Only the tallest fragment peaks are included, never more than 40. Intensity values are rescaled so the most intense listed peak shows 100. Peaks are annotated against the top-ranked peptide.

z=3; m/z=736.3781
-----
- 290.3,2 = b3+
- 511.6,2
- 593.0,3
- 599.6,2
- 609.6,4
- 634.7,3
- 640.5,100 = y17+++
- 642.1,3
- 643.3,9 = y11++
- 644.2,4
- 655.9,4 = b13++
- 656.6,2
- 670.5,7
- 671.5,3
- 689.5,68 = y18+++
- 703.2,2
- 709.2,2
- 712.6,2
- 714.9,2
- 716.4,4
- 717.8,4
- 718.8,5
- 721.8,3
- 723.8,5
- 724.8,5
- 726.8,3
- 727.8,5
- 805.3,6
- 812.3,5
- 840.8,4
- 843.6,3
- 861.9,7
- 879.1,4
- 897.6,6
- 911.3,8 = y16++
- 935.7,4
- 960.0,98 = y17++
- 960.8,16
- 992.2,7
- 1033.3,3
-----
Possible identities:
  AAFPVIKPPGANFYPLDM(ox)DK: 0.90
Mods: oxidation on M18; Theoretical neutral mass: 2206.1133 Da; Bond coverage: 5 of 19; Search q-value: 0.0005; Order not fixed by the main ion series: V5-P9, G10-F13, Y14-K20

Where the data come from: The sample originates from Selaginella moellendorffii. Proteins were cut into peptides with trypsin. MS used: Orbitrap Fusion Lumos. Fragment m/z values are accurate only to about 0.5.